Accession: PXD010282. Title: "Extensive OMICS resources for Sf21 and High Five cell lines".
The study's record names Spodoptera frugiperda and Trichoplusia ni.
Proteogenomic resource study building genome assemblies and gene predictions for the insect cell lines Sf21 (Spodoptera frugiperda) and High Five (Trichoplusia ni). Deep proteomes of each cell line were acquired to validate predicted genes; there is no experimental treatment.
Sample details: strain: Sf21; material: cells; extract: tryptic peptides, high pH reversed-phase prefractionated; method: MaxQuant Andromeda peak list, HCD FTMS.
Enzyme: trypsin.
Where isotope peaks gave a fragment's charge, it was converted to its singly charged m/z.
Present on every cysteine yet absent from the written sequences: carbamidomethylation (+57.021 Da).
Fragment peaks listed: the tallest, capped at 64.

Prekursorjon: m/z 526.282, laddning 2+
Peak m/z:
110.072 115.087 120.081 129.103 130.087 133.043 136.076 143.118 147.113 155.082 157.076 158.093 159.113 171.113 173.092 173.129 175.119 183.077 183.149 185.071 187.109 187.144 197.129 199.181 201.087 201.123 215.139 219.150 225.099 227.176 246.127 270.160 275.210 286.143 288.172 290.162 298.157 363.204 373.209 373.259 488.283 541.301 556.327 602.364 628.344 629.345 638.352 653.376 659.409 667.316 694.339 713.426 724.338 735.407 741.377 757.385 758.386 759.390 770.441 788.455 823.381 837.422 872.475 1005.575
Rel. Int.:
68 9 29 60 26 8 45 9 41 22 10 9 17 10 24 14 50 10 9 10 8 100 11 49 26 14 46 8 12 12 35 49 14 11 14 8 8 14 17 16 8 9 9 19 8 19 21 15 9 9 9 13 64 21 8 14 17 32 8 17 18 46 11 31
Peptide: TLIGANYGSR (confidence 0.90)
PTMs: none
Chemical formula: C45H74N14O15
Matched intensity: 27%
Observed mass: 1050.549 Da
Ion assignments: 175.119 (y1), 667.316 (y6), 724.338 (y7), 837.422 (y8), 215.139 (b2), 158.093 (y1-NH3), 197.129 (b2-H2O), 187.144 (a2), 136.076 (immonium Y)